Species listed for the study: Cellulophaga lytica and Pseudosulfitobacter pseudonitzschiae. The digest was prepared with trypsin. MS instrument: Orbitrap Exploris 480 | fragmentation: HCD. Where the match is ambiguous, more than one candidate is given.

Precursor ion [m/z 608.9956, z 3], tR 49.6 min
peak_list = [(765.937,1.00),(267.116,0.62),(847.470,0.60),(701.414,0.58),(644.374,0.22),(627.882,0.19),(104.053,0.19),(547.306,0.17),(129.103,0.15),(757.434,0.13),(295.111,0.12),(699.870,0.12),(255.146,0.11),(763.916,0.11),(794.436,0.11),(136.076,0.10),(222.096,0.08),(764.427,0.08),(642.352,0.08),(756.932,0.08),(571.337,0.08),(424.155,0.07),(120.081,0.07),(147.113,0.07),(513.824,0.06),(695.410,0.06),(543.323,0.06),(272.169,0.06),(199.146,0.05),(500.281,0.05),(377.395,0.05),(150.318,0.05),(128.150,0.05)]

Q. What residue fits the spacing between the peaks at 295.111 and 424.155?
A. With a residue mass of 129.043, glutamate (E) matches the gap of 129.044.

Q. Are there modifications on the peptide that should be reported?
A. No, there is none to report.

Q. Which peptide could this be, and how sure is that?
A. MYEFLDRLITSALPR
Conf.: almost certain, 99%
Competing matches: -

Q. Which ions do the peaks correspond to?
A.
272.169,y2 +PR
543.323,y5 +SAL
644.374,y6 +T
513.824,y9²⁺ +RLI
571.337,y10²⁺ +D
627.882,y11²⁺ +L
701.414,y12²⁺ +F
765.937,y13²⁺ +E
847.470,y14²⁺ +Y
295.111,b2 +MY
424.155,b3 +E
255.146,y2-NH3
756.932,y13-H2O²⁺
757.434,y13-NH3²⁺
267.116,a2
104.053,imm(M)
120.081,imm(F)
136.076,imm(Y)

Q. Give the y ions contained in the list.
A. y2, y5, y6, y9, y10, y11, y12, y13 and y14.

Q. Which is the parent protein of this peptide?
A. Large ribosomal subunit protein uL5 (rplE, F0RF04, Cellulophaga lytica), residues 99 to 113.

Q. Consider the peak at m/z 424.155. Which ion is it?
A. m/z 424.155 is identified as b3, representing the first 3 residues (MYE), charge 1+.

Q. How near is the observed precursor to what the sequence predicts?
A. The mass error is +2.5 ppm, as the calculated m/z is 608.9941.